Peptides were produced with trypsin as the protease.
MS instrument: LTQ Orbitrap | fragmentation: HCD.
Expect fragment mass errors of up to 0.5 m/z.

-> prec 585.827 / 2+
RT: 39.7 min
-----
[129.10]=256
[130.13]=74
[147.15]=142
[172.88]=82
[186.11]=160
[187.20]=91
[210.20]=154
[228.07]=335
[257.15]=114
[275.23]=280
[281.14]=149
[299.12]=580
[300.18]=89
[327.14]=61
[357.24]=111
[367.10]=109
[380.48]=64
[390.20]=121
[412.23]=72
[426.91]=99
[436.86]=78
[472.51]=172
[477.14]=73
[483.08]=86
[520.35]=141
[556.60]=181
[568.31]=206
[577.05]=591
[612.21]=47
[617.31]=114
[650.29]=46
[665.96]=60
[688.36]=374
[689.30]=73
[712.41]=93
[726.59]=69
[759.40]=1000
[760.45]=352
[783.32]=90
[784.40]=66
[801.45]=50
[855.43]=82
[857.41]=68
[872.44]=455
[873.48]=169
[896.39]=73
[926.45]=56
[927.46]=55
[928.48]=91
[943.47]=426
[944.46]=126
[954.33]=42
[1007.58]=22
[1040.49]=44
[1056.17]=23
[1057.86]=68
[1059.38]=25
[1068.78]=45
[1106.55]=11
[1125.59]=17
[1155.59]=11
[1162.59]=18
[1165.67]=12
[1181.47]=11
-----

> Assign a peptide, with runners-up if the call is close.
[Acetyl]-ANALAANLDKK [0.85]

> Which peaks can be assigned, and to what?
759.40 -> y7, 577.05 -> parent-H2O(2+), 299.12 -> b3, 872.44 -> y8, 943.47 -> y9, 688.36 -> y6, 760.45 -> y7+i, 228.07 -> b2, 275.23 -> y2, 129.10 -> y1-H2O, 472.51 -> y9(2+), 873.48 -> y8+i, 210.20 -> b2-H2O, 281.14 -> b3-H2O, 147.15 -> y1, 520.35 -> y10-H2O(2+), 944.46 -> y9+i, 390.20 -> y3, 257.15 -> y2-H2O, 617.31 -> y5, 483.08 -> b5, 855.43 -> y8-NH3, 436.86 -> y8(2+), 689.30 -> y6+i, 896.39 -> b9, 412.23 -> b4, 380.48 -> y7(2+), 926.45 -> y9-NH3, 650.29 -> b7-H2O, 1040.49 -> y10-NH3, 1007.58 -> b10-NH3

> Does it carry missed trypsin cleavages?
Uncut after K10; total 1.

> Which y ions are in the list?
y1, y2, y3, y5, y6, y7, y8 and y9.

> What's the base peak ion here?
m/z 759.40 = y7; the last 7 residues (AANLDKK), charge 1+.